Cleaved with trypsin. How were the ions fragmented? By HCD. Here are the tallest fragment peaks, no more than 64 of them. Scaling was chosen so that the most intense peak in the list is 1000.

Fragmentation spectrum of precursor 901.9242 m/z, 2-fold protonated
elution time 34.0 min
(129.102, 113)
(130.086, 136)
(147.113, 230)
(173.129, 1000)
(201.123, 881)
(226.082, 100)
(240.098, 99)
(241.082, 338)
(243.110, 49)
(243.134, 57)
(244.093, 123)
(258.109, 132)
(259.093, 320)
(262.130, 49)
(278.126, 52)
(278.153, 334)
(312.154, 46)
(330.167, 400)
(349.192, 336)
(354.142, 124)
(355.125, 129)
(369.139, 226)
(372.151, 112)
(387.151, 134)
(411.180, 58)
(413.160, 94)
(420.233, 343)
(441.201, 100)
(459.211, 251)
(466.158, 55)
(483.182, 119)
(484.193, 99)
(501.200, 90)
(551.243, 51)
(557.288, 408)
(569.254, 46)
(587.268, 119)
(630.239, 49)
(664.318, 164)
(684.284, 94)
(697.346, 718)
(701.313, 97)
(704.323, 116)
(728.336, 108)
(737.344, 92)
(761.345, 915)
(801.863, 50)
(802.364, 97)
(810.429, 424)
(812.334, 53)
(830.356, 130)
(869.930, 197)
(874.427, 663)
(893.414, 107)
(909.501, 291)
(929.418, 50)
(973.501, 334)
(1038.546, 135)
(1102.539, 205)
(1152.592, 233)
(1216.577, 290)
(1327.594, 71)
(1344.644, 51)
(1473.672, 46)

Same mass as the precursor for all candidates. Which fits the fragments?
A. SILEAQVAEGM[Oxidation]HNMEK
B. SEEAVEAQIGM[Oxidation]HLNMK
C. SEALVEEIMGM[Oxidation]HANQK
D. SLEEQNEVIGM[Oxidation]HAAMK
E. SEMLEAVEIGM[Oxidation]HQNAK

Best fit: D

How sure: confident, 99%
Fragment assignments: y1 +K (147.11), y2 +M (278.15), y3 +A (349.19), y4 +A (420.23), y5 +H (557.29), y6 +M[Oxidation] (704.32), y7 +G (761.35), y8 +I (874.43), y9 +V (973.50), y10 +E (1102.54), y11 +N (1216.58), y12 +Q (1344.64), y13 +E (1473.67), y13++ (737.34), y14++ +E (801.86), b2 +SL (201.12), b3 +E (330.17), b4 +E (459.21), b5 +Q (587.27), b6 +N (701.31), b7 +E (830.36), b8 +V (929.42), y1-H2O (129.10), y1-NH3 (130.09), y7-CH4SO (697.35), y8-CH4SO (810.43), y9-CH4SO (909.50), y10-CH4SO (1038.55), y11-CH4SO (1152.59), y12-NH3++ (664.32), y13-H2O++ (728.34), b3-H2O (312.15), b4-H2O (441.20), b5-H2O (569.25), b6-NH3 (684.28), b7-H2O (812.33), a2 (173.13), a7 (802.36), precursor-CH4SO++ (869.93), precursor-NH3++ (893.41), int(NE-H2O) (226.08), int(EQ-H2O) (240.10), int(EE-H2O) (241.08), int(QN) (243.11), int(LE) (243.13), int(NE) (244.09), int(EQ) (258.11), int(EE) (259.09), int(EQN-H2O) (354.14), int(EEQ-H2O) (369.14), int(EQN) (372.15), int(EEQ) (387.15), int(HAAM) (411.18), int(GM[Oxidation]HA) (413.16)